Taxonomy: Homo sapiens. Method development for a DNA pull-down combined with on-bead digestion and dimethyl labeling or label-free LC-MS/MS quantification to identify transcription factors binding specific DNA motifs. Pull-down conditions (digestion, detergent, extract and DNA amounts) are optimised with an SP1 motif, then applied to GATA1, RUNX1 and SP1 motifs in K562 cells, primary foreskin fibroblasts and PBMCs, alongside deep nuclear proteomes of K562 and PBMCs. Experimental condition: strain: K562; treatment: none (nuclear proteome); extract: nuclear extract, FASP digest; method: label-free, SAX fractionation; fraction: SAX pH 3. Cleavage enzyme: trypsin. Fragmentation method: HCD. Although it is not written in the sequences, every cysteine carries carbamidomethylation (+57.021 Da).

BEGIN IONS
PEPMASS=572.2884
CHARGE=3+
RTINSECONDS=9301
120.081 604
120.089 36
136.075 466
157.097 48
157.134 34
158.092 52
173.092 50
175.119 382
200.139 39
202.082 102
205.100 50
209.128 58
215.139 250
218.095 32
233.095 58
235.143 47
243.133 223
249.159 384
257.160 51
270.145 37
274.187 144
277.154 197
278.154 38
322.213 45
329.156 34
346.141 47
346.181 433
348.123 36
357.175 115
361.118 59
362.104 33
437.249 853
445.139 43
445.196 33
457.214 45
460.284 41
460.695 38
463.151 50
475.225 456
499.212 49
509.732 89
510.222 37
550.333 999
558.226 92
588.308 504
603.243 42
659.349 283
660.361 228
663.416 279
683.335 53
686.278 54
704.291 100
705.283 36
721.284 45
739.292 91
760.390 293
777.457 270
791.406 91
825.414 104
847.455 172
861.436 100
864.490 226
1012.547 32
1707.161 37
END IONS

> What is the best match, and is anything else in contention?
IENMDTFSNLLYVR
Match confidence: secure

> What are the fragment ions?
175.119  y1
274.187  y2
437.249  y3
550.333  y4
663.416  y5
777.457  y6
864.490  y7
243.133  b2
357.175  b3
603.243  b5
704.291  b6
158.092  y1-NH3
257.160  y2-NH3
686.278  b6-H2O
215.139  a2
202.082  int SN
249.159  int LY-CO
277.154  int LY
348.123  int MDT
361.118  int NMD
120.081  Imm-F
136.075  Imm-Y

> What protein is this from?
Cell division cycle protein 23 homolog (CDC23, Q9UJX2), residues 297 to 310.

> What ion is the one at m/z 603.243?
Peak m/z 603.243 -> b5: the first 5 residues (IENMD), charge 1+.

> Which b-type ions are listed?
b2, b3, b5 and b6.